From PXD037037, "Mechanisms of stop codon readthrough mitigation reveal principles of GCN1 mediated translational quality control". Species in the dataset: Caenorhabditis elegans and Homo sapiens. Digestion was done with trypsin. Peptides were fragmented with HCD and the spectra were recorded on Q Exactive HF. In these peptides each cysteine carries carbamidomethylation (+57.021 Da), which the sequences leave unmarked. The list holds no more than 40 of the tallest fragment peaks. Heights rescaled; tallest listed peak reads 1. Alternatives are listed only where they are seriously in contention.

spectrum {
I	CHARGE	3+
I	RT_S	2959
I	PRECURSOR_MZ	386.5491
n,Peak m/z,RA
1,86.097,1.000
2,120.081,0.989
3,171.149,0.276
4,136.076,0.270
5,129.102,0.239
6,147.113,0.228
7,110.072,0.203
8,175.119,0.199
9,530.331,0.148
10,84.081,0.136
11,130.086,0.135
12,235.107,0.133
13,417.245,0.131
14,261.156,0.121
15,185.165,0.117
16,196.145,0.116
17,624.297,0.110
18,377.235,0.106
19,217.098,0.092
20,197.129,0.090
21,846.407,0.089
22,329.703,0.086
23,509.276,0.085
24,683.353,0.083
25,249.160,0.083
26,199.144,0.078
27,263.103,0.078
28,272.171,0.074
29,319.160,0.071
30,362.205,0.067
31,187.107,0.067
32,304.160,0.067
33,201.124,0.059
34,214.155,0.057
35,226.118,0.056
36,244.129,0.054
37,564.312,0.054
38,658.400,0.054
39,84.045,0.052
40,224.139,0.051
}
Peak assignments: 147.113 (y1 +K) | 683.353 (y6) | 846.407 (y7 +Y) | 199.144 (b2 +VV) | 129.102 (y1-H2O) | 130.086 (y1-NH3) | 244.129 (y2-H2O) | 171.149 (a2) | 84.081 (imm. K-NH3) | 86.097 (imm. L/I) | 110.072 (imm. H) | 136.076 (imm. Y)
Sequence: VVIYGNHLDK
Estimated confidence: 0.90
Modified residues: none | Formula: C53H84N14O15 | Mass error: +1.2 ppm | Protein's organism: Caenorhabditis elegans